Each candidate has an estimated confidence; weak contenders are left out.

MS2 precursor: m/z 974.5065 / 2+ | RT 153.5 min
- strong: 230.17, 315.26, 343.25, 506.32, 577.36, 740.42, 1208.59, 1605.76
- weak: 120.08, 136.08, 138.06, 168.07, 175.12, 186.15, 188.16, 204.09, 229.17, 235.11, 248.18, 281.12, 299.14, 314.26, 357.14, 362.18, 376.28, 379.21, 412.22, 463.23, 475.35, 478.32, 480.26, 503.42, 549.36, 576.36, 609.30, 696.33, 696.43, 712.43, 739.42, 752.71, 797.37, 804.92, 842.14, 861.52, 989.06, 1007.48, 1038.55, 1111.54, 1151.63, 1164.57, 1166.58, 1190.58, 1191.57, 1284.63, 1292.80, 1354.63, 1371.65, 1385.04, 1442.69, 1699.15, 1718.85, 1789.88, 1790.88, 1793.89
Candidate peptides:
- (+229.16)-IYAYPSNITSETGFR - 99%
Mods: a TMT 6/10/11-plex tag on the N-terminus; Monoisotopic mass: 1946.9941 Da; Error: +2.2 ppm; Bonds covered: 12 of 14; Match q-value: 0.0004; Neutral mass: 1946.998 Da; Residues whose order the peaks leave open: S6-N7, G13-F14
Labelled peaks:
* 230.17 = tag ion
* 577.36 = b3
* 343.25 = b1
* 1208.59 = y11
* 506.32 = b2
* 740.42 = b4
* 315.26 = a1
* 1605.76 = y14
* 480.26 = y4
* 1442.69 = y13
* 1371.65 = y12
* 549.36 = a3
* 175.12 = y1
* 712.43 = a4
* 1038.55 = b7
* 299.14 = internal-PSN
* 412.22 = internal-PSNI
* 478.32 = a2
* 1007.48 = y9-NH3
* 1191.57 = y11-NH3
* 1190.58 = y11-H2O
* 136.08 = immonium Y
* 797.37 = y7
* 1151.63 = b8
* 281.12 = internal-PSN-H2O
* 120.08 = immonium F
* 463.23 = y4-NH3
* 235.11 = internal-YA
* 1111.54 = y10
* 696.33 = y6
* 1354.63 = y12-NH3
* 362.18 = y3-NH3
* 379.21 = y3
* 609.30 = y5

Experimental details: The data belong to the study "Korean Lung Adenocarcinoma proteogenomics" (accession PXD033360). The biological source of the sample is Homo sapiens. Sample conditions: material: lung tissue; clinical group: never-smoker lung adenocarcinoma without EGFR or ALK alteration; extract: tryptic peptides, high-pH reversed-phase fraction, global proteome; fraction: 8. The peptides come from proteins digested with trypsin. The fragmentation method was HCD, and the measurements were made on Q Exactive.